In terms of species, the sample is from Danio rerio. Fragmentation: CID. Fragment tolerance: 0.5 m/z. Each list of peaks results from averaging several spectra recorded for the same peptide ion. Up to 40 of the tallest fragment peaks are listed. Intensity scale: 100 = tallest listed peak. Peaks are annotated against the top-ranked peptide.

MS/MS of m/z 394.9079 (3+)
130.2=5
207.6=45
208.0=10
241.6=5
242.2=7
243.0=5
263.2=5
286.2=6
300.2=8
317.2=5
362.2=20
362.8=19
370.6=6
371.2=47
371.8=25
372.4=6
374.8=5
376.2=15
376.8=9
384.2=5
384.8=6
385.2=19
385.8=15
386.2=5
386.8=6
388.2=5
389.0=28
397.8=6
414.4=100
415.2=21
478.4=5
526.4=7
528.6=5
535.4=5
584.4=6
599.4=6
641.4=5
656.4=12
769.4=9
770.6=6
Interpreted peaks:
y_3	317.2
y_4	414.4
y_4++	207.6
y_6	584.4
y_10++	535.4
b_3	371.2
b_5	599.4
b_6	656.4
b_7	769.4
b_7++	385.2
y_1-NH3	130.2
y_8-H2O++	397.8
b_7-H2O++	376.2
b_5++ or y_3-NH3	300.2
prec-H2O+++	389.0
y_4 iso1	415.2
Leading candidate: LKELDGIPGIK
Est. probability: 0.99
Modified residues: none
Molecular formula: C54H95N13O16
Calculated monoisotopic mass: 1181.7020 Da
Intensity explained: 63%
Cleavages seen: 6 of 10
Protein's organism: Danio rerio